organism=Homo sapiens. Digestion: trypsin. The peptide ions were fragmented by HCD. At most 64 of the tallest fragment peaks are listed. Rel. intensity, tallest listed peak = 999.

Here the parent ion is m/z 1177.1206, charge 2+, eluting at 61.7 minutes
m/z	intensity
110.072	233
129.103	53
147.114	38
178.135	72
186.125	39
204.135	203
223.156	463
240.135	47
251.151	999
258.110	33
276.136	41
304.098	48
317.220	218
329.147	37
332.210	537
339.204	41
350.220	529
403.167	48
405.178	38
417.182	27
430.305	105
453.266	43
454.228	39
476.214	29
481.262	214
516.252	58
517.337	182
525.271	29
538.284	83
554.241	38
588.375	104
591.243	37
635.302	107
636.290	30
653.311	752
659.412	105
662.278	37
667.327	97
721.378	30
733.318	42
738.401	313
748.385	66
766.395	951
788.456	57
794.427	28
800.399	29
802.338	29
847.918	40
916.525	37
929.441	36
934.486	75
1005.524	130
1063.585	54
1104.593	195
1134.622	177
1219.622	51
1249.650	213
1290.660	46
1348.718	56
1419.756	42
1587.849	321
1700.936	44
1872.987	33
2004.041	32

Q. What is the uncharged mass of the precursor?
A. With 1.00728 as the proton mass, (m/z − 1.00728) × 2 = 2352.227 Da.

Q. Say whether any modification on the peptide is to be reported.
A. Yes. The peptide carries the following: deamidation on N12.

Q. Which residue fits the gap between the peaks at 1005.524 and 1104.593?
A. The residue matching the gap of 99.069 is valine (V), residue mass 99.068.

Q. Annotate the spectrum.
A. 110.072 imm(H), 129.103 y1-H2O, 147.114 y1, 186.125 y2-H2O, 204.135 y2, 223.156 a2, 240.135 internal PAA, 251.151 b2, 258.110 internal QE, 276.136 internal FQ, 304.098 internal MGD, 317.220 y3, 329.147 internal QEA, 332.210 b3-H2O, 339.204 internal PAAV, 350.220 b3, 403.167 internal VMGD, 405.178 internal FQE, 417.182 internal MGDI, 430.305 y4, 453.266 a4, 454.228 internal PAAVN[+0.9840], 476.214 internal AFQE, 481.262 b4, 517.337 y5, 525.271 internal PAAVN[+0.9840]A, 538.284 b5, 588.375 y6, 635.302 b6-H2O, 653.311 b6, 659.412 y7, 738.401 a7, 748.385 b7-H2O, 766.395 b7, 788.456 y8, 794.427 y16^2+, 847.918 b16^2+, 934.486 b9, 1005.524 b10, 1063.585 y10, 1104.593 b11, 1134.622 y11, 1219.622 b12, 1249.650 y12, 1290.660 b13, 1348.718 y13, 1419.756 y14, 1587.849 y16, 1700.936 y17, 1872.987 y19

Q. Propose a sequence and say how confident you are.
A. HLVMGDIPAAVN[+0.9840]AFQEAASLLGK 0.99

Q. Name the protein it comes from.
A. Nuclear autoantigenic sperm protein (NASP, P49321), residues 53 to 75.

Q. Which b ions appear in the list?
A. b2, b3, b4, b5, b6, b7, b9, b10, b11, b12, b13 and b16.

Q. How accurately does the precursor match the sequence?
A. Calculation gives m/z 1177.1147, hence an error of +5.0 ppm.